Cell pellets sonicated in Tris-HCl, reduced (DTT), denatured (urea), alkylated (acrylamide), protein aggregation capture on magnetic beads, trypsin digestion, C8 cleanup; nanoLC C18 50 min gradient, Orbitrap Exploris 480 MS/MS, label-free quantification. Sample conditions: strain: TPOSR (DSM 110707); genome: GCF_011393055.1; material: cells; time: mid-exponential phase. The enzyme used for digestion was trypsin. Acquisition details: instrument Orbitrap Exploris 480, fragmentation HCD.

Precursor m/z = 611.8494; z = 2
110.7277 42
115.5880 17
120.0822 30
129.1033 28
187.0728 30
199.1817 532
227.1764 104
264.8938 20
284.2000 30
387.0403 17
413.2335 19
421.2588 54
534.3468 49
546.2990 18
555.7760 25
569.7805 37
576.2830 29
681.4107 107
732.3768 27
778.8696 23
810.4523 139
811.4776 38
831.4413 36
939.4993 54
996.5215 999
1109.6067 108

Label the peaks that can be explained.
421.2588  y3 +RVF
534.3468  y4 +I
681.4107  y5 +F
810.4523  y6 +E
939.4993  y7 +E
996.5215  y8 +G
1109.6067  y9 +I
227.1764  b2 +II
284.2000  b3 +G
546.2990  y9-H2O^2+
199.1817  a2
187.0728  int. GE
120.0822  imm(F)

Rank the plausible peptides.
IIGEEFIRVF
Probability correct: 0.99

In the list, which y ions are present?
y3, y4, y5, y6, y7, y8 and y9.